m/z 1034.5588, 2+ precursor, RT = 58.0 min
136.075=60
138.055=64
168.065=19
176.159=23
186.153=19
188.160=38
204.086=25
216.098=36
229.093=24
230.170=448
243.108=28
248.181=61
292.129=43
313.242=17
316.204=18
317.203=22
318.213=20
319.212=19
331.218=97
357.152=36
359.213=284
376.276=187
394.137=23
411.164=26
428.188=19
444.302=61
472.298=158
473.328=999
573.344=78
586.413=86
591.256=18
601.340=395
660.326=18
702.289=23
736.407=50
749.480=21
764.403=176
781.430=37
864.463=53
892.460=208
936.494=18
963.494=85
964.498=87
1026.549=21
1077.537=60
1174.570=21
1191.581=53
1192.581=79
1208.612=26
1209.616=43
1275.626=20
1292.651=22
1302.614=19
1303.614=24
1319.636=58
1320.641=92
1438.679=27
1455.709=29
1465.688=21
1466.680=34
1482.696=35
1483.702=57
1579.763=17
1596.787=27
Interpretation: [TMT6plex]-ELEYQANNQYIPK[TMT6plex]
ID confidence: 99%
Modified residues: a TMT 6/10/11-plex tag on the N-terminus and a TMT 6/10/11-plex tag on K13
Formula: C88[13C]8H148N20[15N]2O28
Theoretical neutral mass: 2067.1043 Da
Explained intensity: 82%
Backbone bonds with an ion: 12 of 12
Neutral mass: 2067.103 Da
Annotated peaks: 136.075 immonium Y; 229.093 internal-NN; 230.170 cleaved tag; 243.108 internal-NQ; 292.129 internal-YQ; 331.218 a1; 357.152 internal-NNQ; 359.213 b1; 376.276 y1; 428.188 internal-QANN; 444.302 a2; 472.298 b2; 473.328 y2; 573.344 a3; 586.413 y3; 601.340 b3; 736.407 a4; 749.480 y4; 764.403 b4; 864.463 a5; 892.460 b5; 963.494 b6; 964.498 b6 13C; 1077.537 b7; 1191.581 b8; 1302.614 b9-NH3; 1303.614 b9-NH3 13C; 1319.636 b9; 1320.641 b9 13C; 1465.688 b10-NH3; 1466.680 b10-NH3 13C; 1482.696 b10; 1483.702 b10 13C

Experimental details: Organisms in this study: Homo sapiens and Mus musculus. Sample details: method: TMT isobaric labelling, high pH reversed-phase fractionation, nanoLC-MS/MS DDA; fraction: fraction 10. Proteolysis was carried out with trypsin. Fragmentation was done with HCD.